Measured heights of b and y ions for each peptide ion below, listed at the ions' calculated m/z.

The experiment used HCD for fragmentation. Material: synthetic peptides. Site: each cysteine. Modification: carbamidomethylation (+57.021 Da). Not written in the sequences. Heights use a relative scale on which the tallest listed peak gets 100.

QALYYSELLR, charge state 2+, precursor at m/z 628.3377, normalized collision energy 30
175.119 9 y(1)
200.103 25 b(2)
288.203 5 y(2)
313.187 25 b(3)
401.287 8 y(3)
472.248 3 y(7)++
476.250 2 b(4)
530.330 9 y(4)
617.362 62 y(5)
780.425 100 y(6)
943.488 74 y(7)
1056.572 56 y(8)
1127.609 11 y(9)

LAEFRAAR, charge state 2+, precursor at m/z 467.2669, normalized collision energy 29
175.119 40 y(1)
185.128 32 b(2)
246.156 4 y(2)
310.685 100 y(5)++
314.171 7 b(3)
317.193 13 y(3)
375.206 4 y(6)++
410.725 11 y(7)++
617.341 4 b(5)
620.363 2 y(5)
688.378 3 b(6)
749.405 5 y(6)
759.415 18 b(7)
820.442 4 y(7)

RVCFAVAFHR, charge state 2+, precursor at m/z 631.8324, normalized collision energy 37
175.119 100 y(1)
256.177 2 b(2)
312.178 7 y(2)
402.713 2 b(7)++
416.207 3 b(3)
459.246 4 y(3)
530.283 7 y(4)
544.777 3 b(9)++
563.276 6 b(4)
629.352 9 y(5)
634.313 10 b(5)
700.389 11 y(6)
733.381 12 b(6)
804.419 21 b(7)
847.457 12 y(7)
951.487 36 b(8)
1007.488 25 y(8)
1088.546 14 b(9)
1106.556 18 y(9)